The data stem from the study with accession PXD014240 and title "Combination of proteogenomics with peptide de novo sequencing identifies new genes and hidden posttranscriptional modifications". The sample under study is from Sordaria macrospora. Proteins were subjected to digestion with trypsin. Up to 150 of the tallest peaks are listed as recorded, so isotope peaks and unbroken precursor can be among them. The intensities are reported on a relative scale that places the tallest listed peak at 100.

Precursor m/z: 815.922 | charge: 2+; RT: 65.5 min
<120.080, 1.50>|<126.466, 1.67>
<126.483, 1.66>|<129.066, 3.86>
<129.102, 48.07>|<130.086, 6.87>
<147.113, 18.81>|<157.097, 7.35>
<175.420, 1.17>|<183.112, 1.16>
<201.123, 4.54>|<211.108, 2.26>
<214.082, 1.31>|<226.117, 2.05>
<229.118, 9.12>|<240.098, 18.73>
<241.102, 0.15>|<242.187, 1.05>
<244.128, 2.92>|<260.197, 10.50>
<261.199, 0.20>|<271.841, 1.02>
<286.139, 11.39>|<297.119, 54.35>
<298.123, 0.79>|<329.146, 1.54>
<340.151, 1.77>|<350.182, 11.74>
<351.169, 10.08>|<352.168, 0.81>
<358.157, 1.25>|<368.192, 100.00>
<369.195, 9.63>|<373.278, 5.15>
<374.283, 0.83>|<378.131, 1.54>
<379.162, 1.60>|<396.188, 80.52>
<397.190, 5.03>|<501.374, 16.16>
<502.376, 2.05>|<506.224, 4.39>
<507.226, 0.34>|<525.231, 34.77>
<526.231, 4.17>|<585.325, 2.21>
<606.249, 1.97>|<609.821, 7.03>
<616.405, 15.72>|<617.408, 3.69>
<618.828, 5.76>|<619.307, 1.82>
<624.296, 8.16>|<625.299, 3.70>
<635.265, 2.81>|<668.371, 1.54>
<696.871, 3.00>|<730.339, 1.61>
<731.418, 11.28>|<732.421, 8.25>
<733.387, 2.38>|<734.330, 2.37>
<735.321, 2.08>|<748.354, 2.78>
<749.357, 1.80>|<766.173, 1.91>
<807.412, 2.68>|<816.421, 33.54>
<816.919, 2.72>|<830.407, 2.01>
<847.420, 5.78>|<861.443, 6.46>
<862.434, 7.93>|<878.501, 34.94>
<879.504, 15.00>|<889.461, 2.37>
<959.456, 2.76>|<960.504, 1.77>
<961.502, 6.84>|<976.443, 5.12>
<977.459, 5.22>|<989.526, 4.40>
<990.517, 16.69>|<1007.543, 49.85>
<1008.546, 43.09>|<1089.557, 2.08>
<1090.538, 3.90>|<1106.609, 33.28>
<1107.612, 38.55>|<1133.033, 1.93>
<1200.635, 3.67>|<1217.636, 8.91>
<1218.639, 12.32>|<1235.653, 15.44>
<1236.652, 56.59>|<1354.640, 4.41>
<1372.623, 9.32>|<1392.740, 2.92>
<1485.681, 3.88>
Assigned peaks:
  147.113 y1
  260.197 y2
  373.278 y3
  501.374 y4
  616.405 y5
  878.501 y7
  1007.543 y8
  1106.609 y9
  1235.653 y10
  240.098 b2
  297.119 b3
  396.188 b4
  525.231 b5
  624.296 b6
  129.102 y1-H2O
  130.086 y1-NH3
  242.187 y2-H2O
  989.526 y8-H2O
  990.517 y8-NH3
  1217.636 y10-H2O
  609.821 y10-NH3++
  379.162 b4-NH3
  368.192 a4
  807.412 precursor-NH3++
  157.097 int(GV)
  201.123 int(VE-CO)
  211.108 int(VE-H2O)
  229.118 int(VE)
  244.128 int(DK)
  286.139 int(GVE)
  378.131 int(FDD)
  506.224 int(FDDK)
  120.080 immonium F
  241.102 b2 13C
  261.199 y2 13C
  298.123 b3 13C
  369.195 a4 13C
  374.283 y3 13C
  397.190 b4 13C
  502.376 y4 13C
  507.226 int(FDDK) 13C
  526.231 b5 13C
  617.408 y5 13C
  625.299 b6 13C
  879.504 y7 13C
  1008.546 y8 13C
  1107.612 y9 13C
  1218.639 y10-H2O 13C
Proposed sequence: [-17.0265]-QQGVEVEFDDKLLK (confident, 99%)
Modified residues: cyclisation to pyroglutamate on the N-terminus
Intensity explained: 75%
From protein: Ubiquitin-activating enzyme E1 1 (SMACR_01774, A0A8S9A3E3)
Position in protein: 347-360
Measured neutral mass: 1629.829 Da
Order not shown by the fragments: Q1-Q2, F8-D9